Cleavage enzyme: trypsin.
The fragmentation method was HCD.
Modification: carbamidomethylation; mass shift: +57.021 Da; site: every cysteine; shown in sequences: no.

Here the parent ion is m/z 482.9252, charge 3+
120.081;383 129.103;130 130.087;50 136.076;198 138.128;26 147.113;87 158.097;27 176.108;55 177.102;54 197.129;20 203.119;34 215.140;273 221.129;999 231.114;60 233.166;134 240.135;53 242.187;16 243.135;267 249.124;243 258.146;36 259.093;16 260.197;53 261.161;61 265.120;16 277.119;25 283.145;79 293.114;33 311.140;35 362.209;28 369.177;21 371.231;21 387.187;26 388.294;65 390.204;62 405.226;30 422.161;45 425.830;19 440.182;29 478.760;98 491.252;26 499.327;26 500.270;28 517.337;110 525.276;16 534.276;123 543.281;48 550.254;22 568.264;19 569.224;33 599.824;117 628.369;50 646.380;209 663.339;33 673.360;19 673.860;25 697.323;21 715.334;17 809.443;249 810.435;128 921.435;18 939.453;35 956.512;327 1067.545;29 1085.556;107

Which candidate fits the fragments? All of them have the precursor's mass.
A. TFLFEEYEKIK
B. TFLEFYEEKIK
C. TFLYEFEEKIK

B, that is, TFLEFYEEKIK. Compare the matched b and y ions: 12 for A, 16 for B and 12 for C.

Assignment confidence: almost certain, 99%
Peak identities: a2 = 221.129, imm F = 120.081, y7 = 956.512, internal-LE-CO = 215.140, internal-LE = 243.135, y6 = 809.443, b2 = 249.124, y5 = 646.380, imm Y = 136.076, internal-FL-CO = 233.166, y1-H2O = 129.103, y8-H2O++ = 534.276, y9++ = 599.824, y4 = 517.337, y8 = 1085.556, y7++ = 478.760, y1 = 147.113, internal-FY-CO = 283.145, y3 = 388.294, internal-FLE = 390.204, internal-FL = 261.161, b2-H2O = 231.114, internal-EK-H2O = 240.135, y2 = 260.197, y5-H2O = 628.369, y1-NH3 = 130.087, y8++ = 543.281, internal-EK = 258.146, internal-FY = 311.140, internal-EFYE = 569.224, internal-YE = 293.114, y6++ = 405.226, y8-H2O = 1067.545, internal-EFY = 440.182, internal-EEKI = 500.270, b3 = 362.209, internal-EEK = 387.187, y4-H2O = 499.327, b4 = 491.252, y10++ isotope = 673.860, internal-EF = 277.119, internal-YEEK = 550.254, internal-EEK-H2O = 369.177, internal-EKI = 371.231, y10++ = 673.360, y2-H2O = 242.187, internal-EE = 259.093, internal-YE-CO = 265.120